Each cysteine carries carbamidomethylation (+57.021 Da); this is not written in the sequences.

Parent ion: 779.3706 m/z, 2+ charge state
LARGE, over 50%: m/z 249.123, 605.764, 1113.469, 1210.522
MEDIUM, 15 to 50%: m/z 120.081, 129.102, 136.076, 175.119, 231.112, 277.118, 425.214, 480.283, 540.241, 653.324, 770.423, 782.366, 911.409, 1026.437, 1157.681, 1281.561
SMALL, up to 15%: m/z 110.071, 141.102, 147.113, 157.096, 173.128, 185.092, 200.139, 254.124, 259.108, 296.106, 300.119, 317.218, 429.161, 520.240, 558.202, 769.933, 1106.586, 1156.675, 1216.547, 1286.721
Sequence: CYQLEFGRDLEK
Chance of being right: 0.60
Alternative assignments: none
Peak identities:
y1 +K 147.113
y9 1106.586
y1-H2O 129.102
a2 296.106
imm F 120.081
imm Y 136.076
Probably co-isolated: EFAPSDEELDSYR (2+), giving y1 175.119, b2 277.118, y3 425.214, y4 540.241, y5 653.324, y6 782.366, y7 911.409, y8 1026.437, y9 1113.469, y10 1210.522, y11 1281.561

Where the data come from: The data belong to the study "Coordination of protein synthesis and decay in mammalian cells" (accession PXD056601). The sample was obtained from Mus musculus. Digestion of the proteins employed trypsin. How were the spectra acquired? On Orbitrap Exploris 480, using HCD.